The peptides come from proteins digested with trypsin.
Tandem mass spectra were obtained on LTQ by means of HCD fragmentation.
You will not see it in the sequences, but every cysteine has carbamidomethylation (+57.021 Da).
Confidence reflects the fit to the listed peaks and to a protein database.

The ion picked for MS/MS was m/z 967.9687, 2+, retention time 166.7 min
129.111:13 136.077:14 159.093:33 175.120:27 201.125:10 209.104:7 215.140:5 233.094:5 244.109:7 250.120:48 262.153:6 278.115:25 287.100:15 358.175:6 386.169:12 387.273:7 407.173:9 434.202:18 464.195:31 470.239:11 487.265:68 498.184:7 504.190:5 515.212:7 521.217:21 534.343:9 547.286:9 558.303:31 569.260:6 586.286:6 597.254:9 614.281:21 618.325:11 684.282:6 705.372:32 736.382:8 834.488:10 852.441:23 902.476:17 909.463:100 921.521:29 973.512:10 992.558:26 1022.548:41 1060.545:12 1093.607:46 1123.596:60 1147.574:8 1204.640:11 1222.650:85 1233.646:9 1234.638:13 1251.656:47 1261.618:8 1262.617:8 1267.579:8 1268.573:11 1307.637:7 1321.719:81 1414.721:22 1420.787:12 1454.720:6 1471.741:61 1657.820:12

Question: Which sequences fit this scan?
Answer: NYWGYQTLGFFAPQSR (prob. 99%)

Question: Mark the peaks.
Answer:
immonium Y: 136.077
immonium W: 159.093
y1: 175.120
int TL: 215.140
int WG: 244.109
a2: 250.120
y2: 262.153
b2: 278.115
int YWG: 407.173
b3: 464.195
y4-NH3: 470.239
y4: 487.265
b4-NH3: 504.190
b4: 521.217
y5: 558.303
b5: 684.282
y6: 705.372
y7: 852.441
y8: 909.463
y9: 1022.548
y10: 1123.596
y11-H2O: 1233.646
y11-NH3: 1234.638
y11: 1251.656
y12: 1414.721
y13-NH3: 1454.720
y13: 1471.741
y14: 1657.820